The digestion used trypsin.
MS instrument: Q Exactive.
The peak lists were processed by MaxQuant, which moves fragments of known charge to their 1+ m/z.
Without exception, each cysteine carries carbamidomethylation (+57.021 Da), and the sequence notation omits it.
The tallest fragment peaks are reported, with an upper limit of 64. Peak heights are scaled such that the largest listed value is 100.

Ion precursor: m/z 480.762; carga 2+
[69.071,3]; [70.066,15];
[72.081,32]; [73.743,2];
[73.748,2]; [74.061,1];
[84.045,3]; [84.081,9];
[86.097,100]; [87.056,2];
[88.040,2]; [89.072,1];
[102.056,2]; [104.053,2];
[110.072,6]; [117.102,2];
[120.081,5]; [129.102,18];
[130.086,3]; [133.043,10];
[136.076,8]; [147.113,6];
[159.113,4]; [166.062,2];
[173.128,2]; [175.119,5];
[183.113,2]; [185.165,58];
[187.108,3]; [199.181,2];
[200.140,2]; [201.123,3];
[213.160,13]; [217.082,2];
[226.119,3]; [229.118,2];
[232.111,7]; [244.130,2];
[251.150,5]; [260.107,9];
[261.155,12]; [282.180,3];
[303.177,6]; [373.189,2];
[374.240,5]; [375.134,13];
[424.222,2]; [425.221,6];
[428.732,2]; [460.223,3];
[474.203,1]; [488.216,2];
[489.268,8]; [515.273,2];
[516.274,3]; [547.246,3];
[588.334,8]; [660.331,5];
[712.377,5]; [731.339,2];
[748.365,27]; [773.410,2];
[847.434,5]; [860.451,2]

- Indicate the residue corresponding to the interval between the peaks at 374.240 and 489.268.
  The difference is 115.028, which corresponds to aspartate (D), residue mass 115.027.

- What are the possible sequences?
    IVCVDINK - 0.99

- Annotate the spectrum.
  86.097,imm. L/I
185.165,a2
72.081,imm. V
748.365,y6
129.102,y1-H2O
375.134,int. CVD
213.160,b2
261.155,y2
133.043,imm. C(cam)
84.081,imm. K-NH3
260.107,int. VC
588.334,y5
489.268,y4
232.111,int. VC-CO
147.113,y1
374.240,y3
847.434,y7
130.086,y1-NH3
201.123,int. DI-CO
244.130,y2-NH3
373.189,b3
229.118,int. DI
88.040,imm. D
488.216,int. CVDI
731.339,y6-NH3
87.056,imm. N
424.222,y7^2
474.203,int. VCVD